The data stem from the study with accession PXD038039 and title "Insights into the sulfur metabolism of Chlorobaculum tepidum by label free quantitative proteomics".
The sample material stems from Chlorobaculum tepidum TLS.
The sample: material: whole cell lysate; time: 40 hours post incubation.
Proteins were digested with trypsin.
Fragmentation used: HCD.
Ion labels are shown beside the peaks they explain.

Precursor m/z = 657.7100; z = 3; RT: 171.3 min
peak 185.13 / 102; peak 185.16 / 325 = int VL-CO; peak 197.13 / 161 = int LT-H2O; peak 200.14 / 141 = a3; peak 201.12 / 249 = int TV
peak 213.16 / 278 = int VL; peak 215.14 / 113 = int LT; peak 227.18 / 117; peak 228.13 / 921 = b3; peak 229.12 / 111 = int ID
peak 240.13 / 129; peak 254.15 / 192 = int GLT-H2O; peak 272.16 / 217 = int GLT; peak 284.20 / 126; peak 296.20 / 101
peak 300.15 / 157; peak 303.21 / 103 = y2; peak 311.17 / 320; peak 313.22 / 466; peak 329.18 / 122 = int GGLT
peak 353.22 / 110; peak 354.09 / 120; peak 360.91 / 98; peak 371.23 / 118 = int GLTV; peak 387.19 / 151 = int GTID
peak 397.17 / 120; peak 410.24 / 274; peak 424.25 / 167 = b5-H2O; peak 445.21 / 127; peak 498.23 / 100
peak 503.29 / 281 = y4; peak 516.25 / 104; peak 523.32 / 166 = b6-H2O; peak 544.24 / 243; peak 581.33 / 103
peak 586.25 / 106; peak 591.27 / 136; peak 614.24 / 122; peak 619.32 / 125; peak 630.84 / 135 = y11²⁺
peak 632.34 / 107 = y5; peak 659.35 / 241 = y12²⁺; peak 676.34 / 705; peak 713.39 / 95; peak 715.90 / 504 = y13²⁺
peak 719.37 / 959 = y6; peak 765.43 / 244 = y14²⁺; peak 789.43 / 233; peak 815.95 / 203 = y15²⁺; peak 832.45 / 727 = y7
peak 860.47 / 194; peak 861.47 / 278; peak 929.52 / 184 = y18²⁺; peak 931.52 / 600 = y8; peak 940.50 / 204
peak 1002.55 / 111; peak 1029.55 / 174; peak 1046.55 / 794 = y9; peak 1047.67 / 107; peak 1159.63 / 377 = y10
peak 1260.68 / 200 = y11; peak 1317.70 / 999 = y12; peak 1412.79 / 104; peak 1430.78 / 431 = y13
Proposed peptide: IGGLTVLGTIDVISEAERK
How sure: 99%
Next best: n/a
Molecular formula: C86H151N23O29; Theoretical neutral mass: 1970.1048 Da; Precursor mass error: +1.7 ppm; Protein: Translation initiation factor IF-2 (infB, Q8KFT1); Residues: 200-218; Protein's organism: Chlorobaculum tepidum; Precursor neutral mass: 1970.108 Da; Residues whose order the peaks leave open: A16-E17, R18-K19